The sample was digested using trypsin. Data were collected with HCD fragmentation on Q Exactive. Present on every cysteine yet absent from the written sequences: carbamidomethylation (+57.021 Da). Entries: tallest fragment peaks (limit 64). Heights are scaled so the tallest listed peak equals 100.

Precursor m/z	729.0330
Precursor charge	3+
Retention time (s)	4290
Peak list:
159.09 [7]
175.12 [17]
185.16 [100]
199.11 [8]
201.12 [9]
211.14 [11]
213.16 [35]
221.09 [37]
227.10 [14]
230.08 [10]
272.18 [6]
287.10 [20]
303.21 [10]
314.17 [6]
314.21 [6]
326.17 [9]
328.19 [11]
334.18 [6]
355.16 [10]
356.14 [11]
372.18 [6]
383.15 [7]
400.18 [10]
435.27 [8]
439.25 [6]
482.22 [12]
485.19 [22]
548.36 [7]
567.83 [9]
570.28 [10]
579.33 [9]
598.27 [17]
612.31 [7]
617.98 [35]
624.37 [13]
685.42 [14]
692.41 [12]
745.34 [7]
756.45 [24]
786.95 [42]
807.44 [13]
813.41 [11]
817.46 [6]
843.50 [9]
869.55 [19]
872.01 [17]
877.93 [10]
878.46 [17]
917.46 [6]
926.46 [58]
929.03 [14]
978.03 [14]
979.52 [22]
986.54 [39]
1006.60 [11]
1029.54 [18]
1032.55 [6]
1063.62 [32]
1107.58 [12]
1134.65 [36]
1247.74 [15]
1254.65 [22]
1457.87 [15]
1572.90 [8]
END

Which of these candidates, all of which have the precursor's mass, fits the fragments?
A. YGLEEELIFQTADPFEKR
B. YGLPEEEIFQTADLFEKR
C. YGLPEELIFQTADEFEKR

(B)

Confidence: 99%
Explained peaks:
175.12,y1
221.09,b2
303.21,y2
334.18,b3
356.14,int PEE
485.19,int PEEE
579.33,y4
598.27,int PEEEI
617.98,y15^3
692.41,y5
745.34,int PEEEIF
807.44,y6
813.41,y13^2
877.93,y14^2
917.46,y15-H2O^2
926.46,y15^2
979.52,y8
1107.58,y9
1254.65,y10